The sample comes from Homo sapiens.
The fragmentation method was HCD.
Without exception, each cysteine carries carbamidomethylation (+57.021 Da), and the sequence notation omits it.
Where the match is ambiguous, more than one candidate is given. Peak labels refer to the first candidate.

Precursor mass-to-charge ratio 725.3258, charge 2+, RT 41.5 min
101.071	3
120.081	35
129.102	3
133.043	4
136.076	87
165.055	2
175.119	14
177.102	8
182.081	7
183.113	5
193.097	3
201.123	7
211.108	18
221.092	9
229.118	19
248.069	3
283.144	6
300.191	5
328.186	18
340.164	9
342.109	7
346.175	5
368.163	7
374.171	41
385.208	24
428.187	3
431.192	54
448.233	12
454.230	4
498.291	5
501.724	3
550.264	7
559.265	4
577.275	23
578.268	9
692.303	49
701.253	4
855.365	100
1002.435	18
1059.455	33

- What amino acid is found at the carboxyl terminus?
  Arginine, written R.

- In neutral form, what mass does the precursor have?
  Mass (neutral) 1448.637 Da, computed as (m/z − 1.00728) × 2.

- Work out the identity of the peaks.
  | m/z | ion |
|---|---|
| 101.071 | a1 |
| 120.081 | F immonium |
| 133.043 | C(cam) immonium |
| 136.076 | Y immonium |
| 175.119 | y1 |
| 193.097 | internal YG-CO |
| 211.108 | b2-NH3 |
| 221.092 | internal YG |
| 368.163 | internal YGF |
| 374.171 | b3-NH3 |
| 428.187 | y6(2+) |
| 431.192 | b4-NH3 |
| 448.233 | y3 |
| 501.724 | y7(2+) |
| 559.265 | y4-H2O |
| 577.275 | y4 |
| 692.303 | y5 |
| 855.365 | y6 |
| 1059.455 | y8 |

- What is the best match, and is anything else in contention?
  QVYGFYDECLR (0.99)